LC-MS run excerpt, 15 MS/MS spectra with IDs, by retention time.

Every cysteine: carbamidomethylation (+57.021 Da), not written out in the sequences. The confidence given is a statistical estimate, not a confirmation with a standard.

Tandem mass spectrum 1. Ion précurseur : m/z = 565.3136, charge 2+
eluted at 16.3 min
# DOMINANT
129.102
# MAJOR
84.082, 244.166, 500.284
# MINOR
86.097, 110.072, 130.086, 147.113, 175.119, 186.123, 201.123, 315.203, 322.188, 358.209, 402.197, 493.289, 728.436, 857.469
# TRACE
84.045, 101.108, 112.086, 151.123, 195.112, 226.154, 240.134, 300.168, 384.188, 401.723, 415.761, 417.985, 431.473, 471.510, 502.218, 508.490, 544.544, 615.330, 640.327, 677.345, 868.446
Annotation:
- 84.045: immonium E-H2O
- 84.082: immonium K-NH3
- 86.097: immonium L/I
- 101.108: immonium K
- 129.102: y1-H2O
- 130.086: y1-NH3
- 147.113: y1
- 226.154: y2-H2O
- 244.166: y2
- 358.209: y3
- 384.188: b4-H2O
- 402.197: b4
- 493.289: y8^2
- 728.436: y6
- 857.469: y7
- 868.446: b8-H2O
Sequence: SGKELEKNPK - 0.99
Modified residues: none
Formula: C48H84N14O17
Calculated monoisotopic mass: 1128.6139 Da

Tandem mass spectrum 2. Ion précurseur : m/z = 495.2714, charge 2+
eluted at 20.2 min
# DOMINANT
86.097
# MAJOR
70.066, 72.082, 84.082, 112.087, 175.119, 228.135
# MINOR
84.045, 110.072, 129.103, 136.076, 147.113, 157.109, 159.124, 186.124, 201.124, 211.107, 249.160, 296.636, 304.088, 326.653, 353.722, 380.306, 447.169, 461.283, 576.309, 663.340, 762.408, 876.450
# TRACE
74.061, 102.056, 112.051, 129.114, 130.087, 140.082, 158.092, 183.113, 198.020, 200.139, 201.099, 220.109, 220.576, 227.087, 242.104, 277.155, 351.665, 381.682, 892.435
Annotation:
- 72.082: immonium V
- 84.082: immonium K-NH3
- 86.097: immonium L/I
- 112.087: immonium R-NH3
- 129.114: immonium R
- 157.109: y1-H2O
- 158.092: y1-NH3
- 175.119: y1
- 200.139: a2
- 211.107: b2-NH3
- 228.135: b2
- 461.283: y4
- 576.309: y5
- 663.340: y6
- 762.408: y7
- 876.450: y8
Sequence: INVSDASKR - 0.99
Modified residues: none
Formula: C40H72N14O15
Calculated monoisotopic mass: 988.5302 Da

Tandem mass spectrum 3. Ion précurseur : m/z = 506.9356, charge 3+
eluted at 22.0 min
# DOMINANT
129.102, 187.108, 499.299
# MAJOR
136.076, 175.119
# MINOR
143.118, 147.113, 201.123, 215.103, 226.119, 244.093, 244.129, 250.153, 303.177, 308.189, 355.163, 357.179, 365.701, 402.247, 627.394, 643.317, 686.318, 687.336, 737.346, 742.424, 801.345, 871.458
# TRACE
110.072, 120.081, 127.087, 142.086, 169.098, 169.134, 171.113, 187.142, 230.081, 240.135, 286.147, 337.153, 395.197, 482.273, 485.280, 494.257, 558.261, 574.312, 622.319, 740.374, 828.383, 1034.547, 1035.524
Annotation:
- 120.081: b2-H2O^2
- 136.076: immonium Y
- 175.119: y1
- 240.135: b2-NH3
- 244.093: int. QD
- 244.129: int. DK
- 250.153: y4^2
- 286.147: y2-NH3
- 303.177: y2
- 355.163: b3-NH3
- 357.179: int. QDL
- 402.247: y3
- 482.273: y4-NH3
- 485.280: b4
- 499.299: y4
- 574.312: y9^2
- 627.394: y5
- 687.336: y11-NH3^2
- 742.424: y6
- 871.458: y7
- 1034.547: y8
Sequence: KQDLYEDKPVQR - 0.99
Modified residues: none
Formula: C66H107N19O22
Calculated monoisotopic mass: 1517.7838 Da
Protein match: Elongation factor 2 (LMXM_36_0180, E9ASD6)

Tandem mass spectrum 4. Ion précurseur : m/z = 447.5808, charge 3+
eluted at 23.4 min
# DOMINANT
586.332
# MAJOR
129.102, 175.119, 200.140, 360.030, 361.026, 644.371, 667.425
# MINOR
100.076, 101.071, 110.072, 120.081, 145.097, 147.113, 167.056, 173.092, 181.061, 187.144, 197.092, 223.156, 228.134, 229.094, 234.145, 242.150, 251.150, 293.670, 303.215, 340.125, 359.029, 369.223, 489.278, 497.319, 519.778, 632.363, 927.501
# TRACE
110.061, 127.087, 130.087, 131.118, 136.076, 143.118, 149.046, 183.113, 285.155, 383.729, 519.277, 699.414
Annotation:
- 101.071: immonium Q
- 145.097: a2
- 173.092: b2
- 175.119: y1
- 285.155: y5-NH3^2
- 293.670: y5^2
- 303.215: y2
- 489.278: y4
- 519.277: y9-H2O^2
- 586.332: y5
- 699.414: y6
- 927.501: y8
Sequence: ATLQNNLPGEKR - 0.99
Modified residues: none
Formula: C56H97N19O19
Calculated monoisotopic mass: 1339.7208 Da
Protein match: Glyceraldehyde-3-phosphate dehydrogenase (LMXM_29_2980, E9B170)

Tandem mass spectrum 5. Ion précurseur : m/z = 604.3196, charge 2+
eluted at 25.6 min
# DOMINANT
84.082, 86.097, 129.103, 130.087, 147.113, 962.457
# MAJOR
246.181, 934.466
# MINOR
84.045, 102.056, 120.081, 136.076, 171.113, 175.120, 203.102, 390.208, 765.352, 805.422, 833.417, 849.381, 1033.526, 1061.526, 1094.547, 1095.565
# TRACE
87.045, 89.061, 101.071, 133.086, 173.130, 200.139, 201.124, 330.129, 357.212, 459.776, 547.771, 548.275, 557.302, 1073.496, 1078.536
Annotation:
- 84.045: immonium E-H2O
- 84.082: immonium K-NH3
- 86.097: immonium L/I
- 102.056: immonium E
- 120.081: immonium F
- 129.103: y1-H2O
- 130.087: y1-NH3
- 147.113: y1
- 171.113: b2
- 246.181: y2
- 357.212: y3-H2O
- 557.302: b5
- 805.422: a7
- 833.417: b7
- 934.466: a8
- 962.457: b8
- 1033.526: a9
- 1061.526: b9
- 1094.547: y9
Sequence: LGTERFEEVK - 0.99
Modified residues: none
Formula: C53H86N14O18
Calculated monoisotopic mass: 1206.6245 Da
Protein match: Paraflagellar rod protein 2C (LMXM_16_1430, E9AQV6)

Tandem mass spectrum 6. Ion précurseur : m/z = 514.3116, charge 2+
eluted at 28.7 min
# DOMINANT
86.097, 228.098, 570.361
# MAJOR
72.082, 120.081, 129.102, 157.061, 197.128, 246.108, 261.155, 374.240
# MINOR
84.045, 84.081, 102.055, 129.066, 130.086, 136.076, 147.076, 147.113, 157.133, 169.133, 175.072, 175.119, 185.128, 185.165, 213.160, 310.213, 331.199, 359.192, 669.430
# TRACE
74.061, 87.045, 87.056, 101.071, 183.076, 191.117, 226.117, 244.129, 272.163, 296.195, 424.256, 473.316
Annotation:
- 72.082: immonium V
- 84.081: immonium K-NH3
- 86.097: immonium L/I
- 87.056: immonium N
- 129.102: y1-H2O
- 130.086: y1-NH3
- 147.076: a2
- 147.113: y1
- 157.061: b2-H2O
- 157.133: int. AL-CO
- 169.133: int. VP-CO
- 175.072: b2
- 185.128: int. AL
- 185.165: int. LV-CO
- 197.128: int. VP
- 213.160: int. LV
- 228.098: b3-H2O
- 244.129: y2-NH3
- 246.108: b3
- 261.155: y2
- 272.163: int. SAL
- 296.195: int. VPV
- 310.213: int. LVP
- 331.199: a4
- 359.192: b4
- 374.240: y3
- 424.256: int. PVIN
- 570.361: y5
- 669.430: y6
Sequence: SSALVPVINK - 0.99
Modified residues: none
Formula: C46H82N12O14
Calculated monoisotopic mass: 1026.6073 Da
Protein match: Elongation of fatty acids protein (LMXM_14_0650, E9APR0)

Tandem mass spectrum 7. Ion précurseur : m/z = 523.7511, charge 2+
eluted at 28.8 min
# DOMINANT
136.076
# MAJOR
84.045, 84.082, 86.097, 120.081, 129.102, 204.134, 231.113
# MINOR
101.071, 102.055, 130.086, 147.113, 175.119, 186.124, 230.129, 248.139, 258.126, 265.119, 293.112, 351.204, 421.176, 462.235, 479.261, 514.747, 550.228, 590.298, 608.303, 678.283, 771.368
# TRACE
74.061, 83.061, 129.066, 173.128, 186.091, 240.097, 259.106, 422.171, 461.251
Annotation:
- 84.045: immonium E-H2O
- 84.082: immonium K-NH3
- 101.071: a1
- 102.055: immonium E
- 120.081: immonium F
- 129.102: y1-H2O
- 130.086: y1-NH3
- 136.076: immonium Y
- 147.113: y1
- 186.124: y2-H2O
- 204.134: y2
- 248.139: a2
- 258.126: b2-H2O
- 259.106: b2-NH3
- 265.119: int. YE-CO
- 293.112: int. YE
- 351.204: y3
- 422.171: b3-NH3
- 461.251: y4-H2O
- 462.235: y4-NH3
- 479.261: y4
- 514.747: precursor-H2O^2
- 550.228: b4-H2O
- 590.298: y5-H2O
- 608.303: y5
- 678.283: b5-H2O
- 771.368: y6
Sequence: QFYEQFGK - 0.99
Modified residues: none
Formula: C50H67N11O14
Calculated monoisotopic mass: 1045.4869 Da
Protein match: Heat shock protein 83-1 (LMXM_32_0312, E9B3L2)

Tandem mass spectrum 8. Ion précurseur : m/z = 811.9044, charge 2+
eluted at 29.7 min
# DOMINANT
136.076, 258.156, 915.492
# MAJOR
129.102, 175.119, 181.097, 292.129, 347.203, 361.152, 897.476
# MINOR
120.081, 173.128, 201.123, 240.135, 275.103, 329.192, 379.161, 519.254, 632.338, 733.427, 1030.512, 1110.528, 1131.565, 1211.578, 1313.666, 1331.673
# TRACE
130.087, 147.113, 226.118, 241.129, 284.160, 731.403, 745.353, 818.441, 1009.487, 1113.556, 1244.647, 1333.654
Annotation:
- 136.076: immonium Y
- 173.128: int. SL-CO
- 175.119: y1
- 201.123: int. SL
- 258.156: y2-H2O
- 275.103: b2-NH3
- 284.160: int. PSV
- 292.129: b2
- 329.192: y3-H2O
- 347.203: y3
- 361.152: b3-H2O
- 379.161: b3
- 519.254: y5
- 632.338: y6
- 731.403: y7
- 818.441: y8
- 897.476: y9-H2O
- 915.492: y9
- 1030.512: y10
- 1113.556: y11-H2O
- 1131.565: y11
- 1244.647: y12
- 1313.666: y13-H2O
- 1331.673: y13
Sequence: YQSLTDPSVLGDATR - 0.99
Modified residues: none
Formula: C69H111N19O26
Calculated monoisotopic mass: 1621.7948 Da
Protein match: Heat shock protein 83-1 (LMXM_32_0312, E9B3L2)

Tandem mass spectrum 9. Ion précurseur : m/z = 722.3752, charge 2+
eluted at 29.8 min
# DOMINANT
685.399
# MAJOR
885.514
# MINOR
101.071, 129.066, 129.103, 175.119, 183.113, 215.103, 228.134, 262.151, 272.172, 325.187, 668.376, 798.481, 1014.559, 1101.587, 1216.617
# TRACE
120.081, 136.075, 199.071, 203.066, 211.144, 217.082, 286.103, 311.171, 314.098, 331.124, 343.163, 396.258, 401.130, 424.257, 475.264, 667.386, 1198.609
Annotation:
- 101.071: a2
- 129.066: b2
- 175.119: y1
- 199.071: int. SE-H2O
- 203.066: int. DS
- 211.144: int. IP
- 215.103: int. VD
- 217.082: int. SE
- 228.134: b3
- 262.151: y2
- 325.187: int. PLN
- 343.163: b4
- 424.257: int. PLNV
- 475.264: y4
- 667.386: y6-H2O
- 668.376: y6-NH3
- 685.399: y6
- 798.481: y7
- 885.514: y8
- 1014.559: y9
- 1101.587: y10
- 1198.609: y11-H2O
- 1216.617: y11
Sequence: GAVDSESIPLNVSR - 0.99
Modified residues: none
Formula: C60H102N18O23
Calculated monoisotopic mass: 1442.7365 Da
Protein match: Heat shock protein (LMXM_32_2390, E9B478)

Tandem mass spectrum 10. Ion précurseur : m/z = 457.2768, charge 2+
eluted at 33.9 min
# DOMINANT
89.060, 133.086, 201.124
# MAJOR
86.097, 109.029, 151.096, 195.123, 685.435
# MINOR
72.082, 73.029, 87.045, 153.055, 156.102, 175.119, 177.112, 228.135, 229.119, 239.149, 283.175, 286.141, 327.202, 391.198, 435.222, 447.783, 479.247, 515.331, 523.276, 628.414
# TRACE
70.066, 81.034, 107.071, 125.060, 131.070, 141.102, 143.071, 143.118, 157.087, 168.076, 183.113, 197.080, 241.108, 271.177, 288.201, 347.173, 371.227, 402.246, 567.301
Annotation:
- 86.097: immonium L/I
- 175.119: y1
- 201.124: a2
- 229.119: b2
- 271.177: y2-NH3
- 286.141: b3
- 288.201: y2
- 402.246: y3
- 515.331: y4
- 628.414: y5
- 685.435: y6
Sequence: DIGIINLR - 0.99
Modified residues: none
Formula: C40H72N12O12
Calculated monoisotopic mass: 912.5393 Da
Protein match: Translation initiation factor (LMXM_17_1290, E9ARA1)

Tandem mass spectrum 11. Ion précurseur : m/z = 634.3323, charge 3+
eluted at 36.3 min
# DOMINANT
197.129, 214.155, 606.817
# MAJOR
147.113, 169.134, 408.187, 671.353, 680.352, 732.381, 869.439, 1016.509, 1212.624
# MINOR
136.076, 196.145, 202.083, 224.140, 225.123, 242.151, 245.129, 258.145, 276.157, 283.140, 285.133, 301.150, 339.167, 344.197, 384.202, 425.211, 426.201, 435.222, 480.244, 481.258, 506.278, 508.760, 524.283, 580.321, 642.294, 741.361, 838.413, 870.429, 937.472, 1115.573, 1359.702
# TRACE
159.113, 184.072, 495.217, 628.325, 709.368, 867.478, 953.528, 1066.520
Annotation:
- 147.113: y1
- 169.134: int. PV-CO
- 184.072: int. NS-H2O
- 197.129: int. PV
- 202.083: int. NS
- 214.155: a2
- 224.140: b2-H2O
- 225.123: b2-NH3
- 242.151: b2
- 245.129: int. FP
- 258.145: y2-H2O
- 276.157: y2
- 283.140: int. NSV-H2O
- 285.133: int. FH
- 301.150: int. NSV
- 339.167: b3-NH3
- 344.197: int. VFP
- 384.202: int. VFH
- 425.211: b4-H2O
- 426.201: b4-NH3
- 435.222: y7^2
- 481.258: int. PVFH
- 508.760: y8^2
- 524.283: b5-H2O
- 606.817: y10^2
- 628.325: precursor-H2O^3
- 671.353: b6-H2O
- 680.352: y11^2
- 709.368: int. PVFHVE
- 732.381: y6
- 867.478: b8-H2O
- 869.439: y7
- 1016.509: y8
- 1115.573: y9
- 1212.624: y10
- 1359.702: y11
Sequence: QLNSVFPVFHVEEVEK - 0.99
Modified residues: none
Formula: C88H133N21O26
Calculated monoisotopic mass: 1899.9731 Da
Protein match: NAD-specific glutamate dehydrogenase (LMXM_15_1010, E9AQA0)

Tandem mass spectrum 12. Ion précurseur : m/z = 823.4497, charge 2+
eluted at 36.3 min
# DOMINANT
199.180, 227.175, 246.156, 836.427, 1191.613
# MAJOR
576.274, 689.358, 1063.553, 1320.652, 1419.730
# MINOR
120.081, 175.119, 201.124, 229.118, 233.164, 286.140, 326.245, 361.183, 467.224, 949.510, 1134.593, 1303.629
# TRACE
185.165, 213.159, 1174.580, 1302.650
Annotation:
- 120.081: immonium F
- 175.119: y1
- 185.165: int. IV-CO
- 199.180: a2
- 201.124: int. IS
- 213.159: int. IV
- 227.175: b2
- 229.118: int. VE
- 246.156: y2
- 286.140: int. VEG
- 326.245: b3
- 361.183: y3
- 576.274: y5
- 689.358: y6
- 836.427: y7
- 949.510: y8
- 1063.553: y9
- 1134.593: y10
- 1174.580: y11-NH3
- 1191.613: y11
- 1302.650: y12-H2O
- 1303.629: y12-NH3
- 1320.652: y12
- 1419.730: y13
Sequence: IIVEGANLFISQDAR - 0.99
Modified residues: none
Formula: C73H120N20O23
Calculated monoisotopic mass: 1644.8835 Da
Protein match: NAD-specific glutamate dehydrogenase (LMXM_15_1010, E9AQA0)

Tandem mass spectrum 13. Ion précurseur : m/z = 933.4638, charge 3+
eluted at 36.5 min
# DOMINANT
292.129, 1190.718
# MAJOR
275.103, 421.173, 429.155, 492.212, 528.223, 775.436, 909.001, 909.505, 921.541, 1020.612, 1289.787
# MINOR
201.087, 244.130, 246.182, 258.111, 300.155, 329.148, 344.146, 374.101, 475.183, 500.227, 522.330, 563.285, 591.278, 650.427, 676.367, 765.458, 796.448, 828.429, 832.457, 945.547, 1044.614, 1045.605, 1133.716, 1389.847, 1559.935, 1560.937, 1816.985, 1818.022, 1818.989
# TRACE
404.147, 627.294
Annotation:
- 201.087: int. EA
- 244.130: int. DK
- 246.182: y2
- 258.111: int. QE
- 275.103: b2-NH3
- 292.129: b2
- 300.155: int. EAV
- 329.148: int. QEA
- 344.146: int. VED
- 404.147: b3-NH3
- 421.173: b3
- 429.155: int. PCGN
- 475.183: b4-NH3
- 492.212: b4
- 522.330: y4
- 528.223: int. PCGNV
- 563.285: a5
- 591.278: b5
- 627.294: int. PCGNVV
- 650.427: y5
- 765.458: y6
- 909.001: y17^2
- 909.505: y17^2 13C
- 921.541: y8
- 1020.612: y9
- 1190.718: y11
- 1289.787: y12
- 1559.935: y15
- 1560.937: y15 13C
- 1816.985: y17
Sequence: YQEAVEDM(ox)PCGNVVGLVGVDKYIVK - 0.99
Modified residues: oxidation on M8
Formula: C123H196N30O40S2
Calculated monoisotopic mass: 2797.3667 Da
Protein match: Elongation factor 2 (LMXM_36_0180, E9ASD6)

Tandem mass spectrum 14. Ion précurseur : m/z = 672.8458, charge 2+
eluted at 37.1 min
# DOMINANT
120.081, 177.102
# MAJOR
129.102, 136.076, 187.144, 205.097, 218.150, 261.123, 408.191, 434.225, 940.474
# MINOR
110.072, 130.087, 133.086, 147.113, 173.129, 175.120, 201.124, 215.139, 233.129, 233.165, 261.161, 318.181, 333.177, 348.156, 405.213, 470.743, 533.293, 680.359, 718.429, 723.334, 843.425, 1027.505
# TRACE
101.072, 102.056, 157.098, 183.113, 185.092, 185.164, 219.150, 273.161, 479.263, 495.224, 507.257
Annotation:
- 120.081: immonium F
- 129.102: y1-H2O
- 130.087: y1-NH3
- 136.076: immonium Y
- 147.113: y1
- 157.098: int. SP-CO
- 177.102: a2
- 185.092: int. SP
- 201.124: y2-NH3
- 205.097: b2
- 218.150: y2
- 233.129: int. PY-CO
- 233.165: int. FL-CO
- 261.123: int. PY
- 261.161: int. FL
- 318.181: b3
- 333.177: y3
- 348.156: int. SPY
- 405.213: b4
- 408.191: int. PYF
- 434.225: y4
- 470.743: y8^2
- 495.224: int. SPYF
- 507.257: int. PYFV
- 533.293: y5
- 680.359: y6
- 723.334: int. PYFVTD
- 843.425: y7
- 940.474: y8
- 1027.505: y9
Sequence: GFLSPYFVTDAK - 0.99
Modified residues: none
Formula: C65H93N13O18
Calculated monoisotopic mass: 1343.6762 Da
Protein match: Chaperonin HSP60, mitochondrial (LMXM_36_2020, E9ASX7)

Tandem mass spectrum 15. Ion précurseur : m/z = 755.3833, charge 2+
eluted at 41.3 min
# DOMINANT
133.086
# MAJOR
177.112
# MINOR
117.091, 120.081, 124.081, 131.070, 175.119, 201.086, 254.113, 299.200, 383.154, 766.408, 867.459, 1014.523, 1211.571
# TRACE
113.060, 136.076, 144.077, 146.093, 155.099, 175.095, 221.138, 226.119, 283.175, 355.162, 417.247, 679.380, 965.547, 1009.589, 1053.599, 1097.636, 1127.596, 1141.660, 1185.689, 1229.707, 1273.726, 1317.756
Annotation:
- 120.081: immonium F
- 136.076: immonium Y
- 175.119: y1
- 226.119: a3
- 254.113: b3
- 355.162: a4
- 383.154: b4
- 417.247: y3
- 679.380: y5
- 766.408: y6
- 867.459: y7
- 1014.523: y8
- 1127.596: y9
Sequence: (pyro)-QAAEIFTSYVLER - 0.99
Modified residues: cyclisation to pyroglutamate on the N-terminus
Formula: C69H104N16O22
Calculated monoisotopic mass: 1508.7511 Da
Protein match: Enoyl-CoA hydratase/isomerase domain-containing protein (LMXM_36_3280, E9ATA7)

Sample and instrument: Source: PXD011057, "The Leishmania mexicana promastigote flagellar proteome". This one is from Leishmania mexicana MHOM/GT/2001/U1103. Calcium shock and shearing, sucrose gradient centrifugation, 1% octylglucoside soluble/insoluble split; SDS-PAGE lanes cut into eight gel slices, TCEP/iodoacetamide, PNGase F deglycosylation, trypsin digestion, C18 desalting; Ultimate 3000 RSLCnano coupled to Q Exactive Orbitrap. Sample details: run type: fraction series; time: promastigote stage; material: deflagellated cell bodies; extract: detergent-soluble (1% octylglucoside supernatant); fraction: gel slice 3. Protease: trypsin. Spectra from Q Exactive.